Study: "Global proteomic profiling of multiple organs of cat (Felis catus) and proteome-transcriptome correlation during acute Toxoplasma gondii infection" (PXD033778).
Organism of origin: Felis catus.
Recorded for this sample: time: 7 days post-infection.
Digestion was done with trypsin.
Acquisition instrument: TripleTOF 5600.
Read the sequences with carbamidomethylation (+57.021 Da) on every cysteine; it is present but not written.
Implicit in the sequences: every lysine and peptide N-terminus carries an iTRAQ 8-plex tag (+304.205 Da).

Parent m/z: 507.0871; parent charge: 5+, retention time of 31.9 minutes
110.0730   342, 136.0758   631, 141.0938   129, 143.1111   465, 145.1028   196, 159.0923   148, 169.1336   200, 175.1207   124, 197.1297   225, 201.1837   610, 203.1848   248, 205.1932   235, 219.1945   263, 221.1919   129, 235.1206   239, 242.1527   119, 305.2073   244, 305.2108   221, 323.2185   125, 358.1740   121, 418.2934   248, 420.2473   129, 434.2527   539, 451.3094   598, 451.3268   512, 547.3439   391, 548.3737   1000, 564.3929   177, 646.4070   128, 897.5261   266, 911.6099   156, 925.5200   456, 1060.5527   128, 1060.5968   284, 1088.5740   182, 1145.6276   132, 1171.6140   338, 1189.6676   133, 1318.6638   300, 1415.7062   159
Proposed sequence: RFGPYYTEPVIAGLDPK (90%)
Mods: only the fixed ones | Intensity explained: 36% | Bond coverage: 6 of 16 | Protein: Proteasome subunit beta (PSMB3, A0ABI7YQX7) | Protein positions: 99-115 | Organism: Felis catus | Order not fixed by the main ion series: R1-Y5, T7-E8, V10-D15
Fragment assignments: 548.3737 y2; 136.0758 imm. Y; 451.3268 y1; 925.5200 b5; 1171.6140 b7-H2O; 1318.6638 b8; 897.5261 a5; 305.2108 whole tag; 1088.5740 b6; 1415.7062 b9